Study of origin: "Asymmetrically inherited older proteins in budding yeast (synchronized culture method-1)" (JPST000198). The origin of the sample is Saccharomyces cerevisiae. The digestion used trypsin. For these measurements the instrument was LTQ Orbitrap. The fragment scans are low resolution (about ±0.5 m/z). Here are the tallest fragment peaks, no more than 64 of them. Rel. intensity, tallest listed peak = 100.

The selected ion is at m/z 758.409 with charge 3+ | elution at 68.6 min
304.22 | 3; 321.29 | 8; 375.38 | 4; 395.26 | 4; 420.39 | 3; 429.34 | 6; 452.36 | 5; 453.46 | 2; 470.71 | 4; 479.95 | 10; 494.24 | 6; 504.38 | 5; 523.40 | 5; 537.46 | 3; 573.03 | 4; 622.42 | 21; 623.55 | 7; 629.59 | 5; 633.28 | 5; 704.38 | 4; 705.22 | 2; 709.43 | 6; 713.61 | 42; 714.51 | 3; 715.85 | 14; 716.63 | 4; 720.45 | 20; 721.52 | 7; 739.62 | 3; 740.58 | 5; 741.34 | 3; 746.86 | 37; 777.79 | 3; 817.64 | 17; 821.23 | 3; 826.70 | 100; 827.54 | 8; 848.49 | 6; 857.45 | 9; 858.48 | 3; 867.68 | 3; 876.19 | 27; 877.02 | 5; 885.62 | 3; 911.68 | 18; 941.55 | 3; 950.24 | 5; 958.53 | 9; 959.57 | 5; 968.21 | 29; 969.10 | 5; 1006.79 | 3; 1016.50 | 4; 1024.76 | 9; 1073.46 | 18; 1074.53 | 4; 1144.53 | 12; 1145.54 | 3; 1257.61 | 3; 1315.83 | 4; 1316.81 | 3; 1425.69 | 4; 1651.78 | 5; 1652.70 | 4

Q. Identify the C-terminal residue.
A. Arginine, R.

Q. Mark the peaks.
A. 375.38 y(3) | 504.38 y(4) | 633.28 y(5) | 720.45 y(6) | 857.45 y(7) | 429.34 y(7)^2+ | 958.53 y(8) | 479.95 y(8)^2+ | 1073.46 y(9) | 537.46 y(9)^2+ | 1144.53 y(10) | 573.03 y(10)^2+ | 1257.61 y(11) | 1425.69 y(13) | 713.61 y(13)^2+ | 1651.78 y(15) | 826.70 y(15)^2+ | 876.19 y(16)^2+ | 911.68 y(17)^2+ | 968.21 y(18)^2+ | 1024.76 y(19)^2+ | 715.85 y(20)^3+ | 452.36 b(4) | 523.40 b(5) | 622.42 b(6) | 848.49 b(8) | 1315.83 b(13) | 885.62 b(17)^2+ | 950.24 b(18)^2+ | 1006.79 b(19)^2+ | 704.38 y(13)-H2O^2+ | 817.64 y(15)-H2O^2+ | 321.29 b(3)-H2O | 623.55 b(6) isotope | 721.52 y(6) isotope | 858.48 y(7) isotope | 959.57 y(8) isotope | 1074.53 y(9) isotope | 1145.54 y(10) isotope | 1316.81 b(13) isotope | 1652.70 y(15) isotope

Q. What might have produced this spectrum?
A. KPILAVPEPALADTHSEEISR (99%)

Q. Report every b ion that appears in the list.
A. b4, b5, b6, b8, b13, b17, b18 and b19.

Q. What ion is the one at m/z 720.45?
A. At m/z 720.45: y(6), corresponding to the last 6 residues (SEEISR), charge 1+.